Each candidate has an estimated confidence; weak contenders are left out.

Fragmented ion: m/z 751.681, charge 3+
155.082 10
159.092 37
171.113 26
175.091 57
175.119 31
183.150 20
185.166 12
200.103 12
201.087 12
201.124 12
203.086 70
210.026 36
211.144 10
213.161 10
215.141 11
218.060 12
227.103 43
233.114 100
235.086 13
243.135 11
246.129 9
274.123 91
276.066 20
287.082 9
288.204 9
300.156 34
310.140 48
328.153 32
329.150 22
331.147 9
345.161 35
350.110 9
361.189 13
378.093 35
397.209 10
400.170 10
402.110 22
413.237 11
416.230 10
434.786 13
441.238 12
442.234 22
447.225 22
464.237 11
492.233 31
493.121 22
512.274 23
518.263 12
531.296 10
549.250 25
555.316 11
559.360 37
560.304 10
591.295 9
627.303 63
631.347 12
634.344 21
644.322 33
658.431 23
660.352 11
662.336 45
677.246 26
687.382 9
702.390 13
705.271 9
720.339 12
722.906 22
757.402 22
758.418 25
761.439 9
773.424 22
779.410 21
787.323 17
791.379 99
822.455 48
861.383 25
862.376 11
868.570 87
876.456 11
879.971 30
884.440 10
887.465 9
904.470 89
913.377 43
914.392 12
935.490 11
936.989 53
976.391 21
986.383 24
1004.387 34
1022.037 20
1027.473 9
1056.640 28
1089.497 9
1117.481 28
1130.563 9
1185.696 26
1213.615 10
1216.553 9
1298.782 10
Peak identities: y2 (233.114); b2 (203.086); b3 (274.123); b4 (345.161); b5 (492.233); b6 (549.250); b7 (662.336); b8 (791.379); b9 (904.470); b11 (1130.563); y6-H2O (705.271); b7-H2O (644.322); a2 (175.091); a3 (246.129); a5 (464.237); a7 (634.344); GIE internal (300.156); PET-H2O internal (310.140); PET internal (328.153); GC(cam)I internal (331.147); C(cam)GC(cam) internal (378.093); IPET internal (441.238); FGIE internal (447.225); DC(cam)GC(cam) internal (493.121); PETLA internal (512.274); PETLAD internal (627.303)
Rank 1: AMAAFGIEIPETLADC(cam)GC(cam)IVD
How sure: 99%
Explained intensity: 42%; Backbone bonds with an ion: 10 of 20; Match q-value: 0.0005; Stretches of unproven order: A1-M2, P10-E11, T12-I19, V20-D21

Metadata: Proteins were proteolysed with trypsin. The instrument in this experiment was Q Exactive.